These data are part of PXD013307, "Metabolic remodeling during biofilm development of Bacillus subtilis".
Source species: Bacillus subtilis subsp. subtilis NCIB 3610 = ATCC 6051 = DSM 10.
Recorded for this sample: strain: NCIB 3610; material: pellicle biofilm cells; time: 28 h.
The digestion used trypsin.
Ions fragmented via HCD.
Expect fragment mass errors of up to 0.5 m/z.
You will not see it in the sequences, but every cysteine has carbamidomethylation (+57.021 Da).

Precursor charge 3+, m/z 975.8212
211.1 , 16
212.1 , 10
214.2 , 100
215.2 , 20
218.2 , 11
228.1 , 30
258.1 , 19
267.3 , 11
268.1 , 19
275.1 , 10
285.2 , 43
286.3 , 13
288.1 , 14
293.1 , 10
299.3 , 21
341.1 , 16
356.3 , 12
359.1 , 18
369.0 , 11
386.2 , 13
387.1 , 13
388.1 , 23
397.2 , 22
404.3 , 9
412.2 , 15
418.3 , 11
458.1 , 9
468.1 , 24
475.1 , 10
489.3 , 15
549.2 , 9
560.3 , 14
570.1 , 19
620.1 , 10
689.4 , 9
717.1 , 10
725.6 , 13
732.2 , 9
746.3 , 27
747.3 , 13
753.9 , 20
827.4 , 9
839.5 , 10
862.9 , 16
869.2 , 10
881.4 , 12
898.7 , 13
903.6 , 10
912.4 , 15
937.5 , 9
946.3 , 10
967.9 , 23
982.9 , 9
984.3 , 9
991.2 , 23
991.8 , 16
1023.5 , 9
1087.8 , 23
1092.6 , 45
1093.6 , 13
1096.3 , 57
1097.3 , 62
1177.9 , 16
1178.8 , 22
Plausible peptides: not identified
Measured neutral mass: 2924.442 Da